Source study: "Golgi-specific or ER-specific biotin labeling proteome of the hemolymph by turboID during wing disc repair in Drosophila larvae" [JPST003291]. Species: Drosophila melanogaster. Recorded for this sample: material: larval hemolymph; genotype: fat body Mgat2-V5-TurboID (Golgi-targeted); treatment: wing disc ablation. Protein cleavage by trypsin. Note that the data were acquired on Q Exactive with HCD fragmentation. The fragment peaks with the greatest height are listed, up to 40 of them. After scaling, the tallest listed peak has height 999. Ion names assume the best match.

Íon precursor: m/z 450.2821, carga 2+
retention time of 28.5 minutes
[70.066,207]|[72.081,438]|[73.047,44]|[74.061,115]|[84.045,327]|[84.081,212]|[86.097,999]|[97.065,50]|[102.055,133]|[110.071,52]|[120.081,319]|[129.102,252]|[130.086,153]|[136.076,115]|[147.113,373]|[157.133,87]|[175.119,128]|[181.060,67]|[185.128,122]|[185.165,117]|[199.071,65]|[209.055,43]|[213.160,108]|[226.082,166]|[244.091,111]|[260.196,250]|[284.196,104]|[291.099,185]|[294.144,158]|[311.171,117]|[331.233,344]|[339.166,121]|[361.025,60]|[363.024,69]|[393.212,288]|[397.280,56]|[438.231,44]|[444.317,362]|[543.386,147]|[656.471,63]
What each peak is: 147.113 y1, 260.196 y2, 331.233 y3, 444.317 y4, 543.386 y5, 656.471 y6, 244.091 b2, 129.102 y1-18, 130.086 y1-17, 226.082 b2-18, 339.166 b3-18, 438.231 b4-18, 102.055 a1, 157.133 int IA-28, 185.128 int IA, 185.165 int LV-28, 213.160 int LV, 284.196 int VIA, 397.280 int LVIA, 72.081 immonium V, 84.045 immonium E-18, 84.081 immonium K-17, 86.097 immonium L/I
Possible peptides:
  ENLVIALK [very strong]
Chemical formula: C41H74N10O12
Calculated monoisotopic mass: 898.5488 Da
Matched intensity: 71%
Bond coverage: 6 of 7
Protein: Acetyl-CoA carboxylase, isoform A (Acc, A1Z784)
Protein's organism: Drosophila melanogaster
Precursor neutral mass: 898.550 Da